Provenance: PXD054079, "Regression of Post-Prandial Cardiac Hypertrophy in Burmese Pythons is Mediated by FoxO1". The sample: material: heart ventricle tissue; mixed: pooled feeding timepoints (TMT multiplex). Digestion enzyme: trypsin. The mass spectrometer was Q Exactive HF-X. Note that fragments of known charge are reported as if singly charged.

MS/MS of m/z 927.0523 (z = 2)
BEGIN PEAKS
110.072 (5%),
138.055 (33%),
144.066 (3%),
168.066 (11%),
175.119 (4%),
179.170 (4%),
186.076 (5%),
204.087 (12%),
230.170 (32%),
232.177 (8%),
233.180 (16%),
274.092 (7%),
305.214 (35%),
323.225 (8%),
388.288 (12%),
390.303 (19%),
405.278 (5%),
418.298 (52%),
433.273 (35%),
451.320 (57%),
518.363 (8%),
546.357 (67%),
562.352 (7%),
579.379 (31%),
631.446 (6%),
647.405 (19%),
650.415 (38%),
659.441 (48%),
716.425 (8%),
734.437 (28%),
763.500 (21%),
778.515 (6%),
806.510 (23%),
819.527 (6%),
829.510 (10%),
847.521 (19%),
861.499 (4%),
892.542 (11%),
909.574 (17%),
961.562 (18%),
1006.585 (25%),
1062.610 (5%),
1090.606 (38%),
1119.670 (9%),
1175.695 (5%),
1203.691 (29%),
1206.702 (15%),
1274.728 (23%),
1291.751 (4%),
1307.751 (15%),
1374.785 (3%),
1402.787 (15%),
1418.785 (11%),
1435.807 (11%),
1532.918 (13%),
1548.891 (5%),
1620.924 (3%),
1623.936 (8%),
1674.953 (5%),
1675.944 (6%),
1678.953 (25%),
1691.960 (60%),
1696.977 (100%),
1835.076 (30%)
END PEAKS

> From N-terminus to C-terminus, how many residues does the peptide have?
11 residues long.

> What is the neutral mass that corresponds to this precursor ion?
Neutral mass: 1852.090 Da; formula: (m/z − 1.00728) × 2.

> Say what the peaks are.
y1+ 451.320, y2+ 579.379, y3+ 650.415, y4+ 763.500, y5+ 892.542, y6+ 1006.585, y7+ 1119.670, y8+ 1206.702, y9+ 1307.751, y10+ 1435.807, b1+ 418.298, b2+ 546.357, b3+ 647.405, b4+ 734.437, b5+ 847.521, b6+ 961.562, b7+ 1090.606, b8+ 1203.691, b9+ 1274.728, b10+ 1402.787, y2-NH3+ 562.352, y10-NH3+ 1418.785, b4-H2O+ 716.425, b5-H2O+ 829.510, a1+ 390.303, a2+ 518.363, a5+ 819.527, a7+ 1062.610, a8+ 1175.695, a10+ 1374.785, intact tag 305.214

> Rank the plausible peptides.
(tmtpro)-LQTSINELAQK(tmtpro)
Confidence: 99%